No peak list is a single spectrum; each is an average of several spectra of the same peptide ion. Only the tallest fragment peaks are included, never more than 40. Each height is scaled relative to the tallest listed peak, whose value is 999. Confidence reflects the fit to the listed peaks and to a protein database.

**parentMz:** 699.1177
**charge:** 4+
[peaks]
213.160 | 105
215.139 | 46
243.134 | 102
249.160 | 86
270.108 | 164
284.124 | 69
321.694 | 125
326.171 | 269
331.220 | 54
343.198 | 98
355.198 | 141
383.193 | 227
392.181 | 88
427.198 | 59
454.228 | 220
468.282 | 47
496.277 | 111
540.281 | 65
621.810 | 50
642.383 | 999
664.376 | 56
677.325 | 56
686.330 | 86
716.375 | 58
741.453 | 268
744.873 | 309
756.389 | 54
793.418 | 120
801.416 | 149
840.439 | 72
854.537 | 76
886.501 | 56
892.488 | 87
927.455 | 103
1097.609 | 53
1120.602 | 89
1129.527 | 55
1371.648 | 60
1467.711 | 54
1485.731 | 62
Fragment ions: 213.160 is b2, 270.108 is int(PGD), 321.694 is y6 2+, 326.171 is int(PID), 383.193 is int(PGDI), 454.228 is int(PIDQ), 496.277 is int(PGDII), 642.383 is y6, 741.453 is y7, 756.389 is b7, 854.537 is y8, 927.455 is b9
Proposed peptide: VINDKGENGWMEIPIDQLVPGDIIK
Estimated confidence: very likely, 90%
PTMs: none; Elemental formula: C125H201N31O39S; Explained intensity: 54%; Cleavages seen: 6 of 24

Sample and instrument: Sample organism: Escherichia coli. The peptide ions were fragmented by HCD.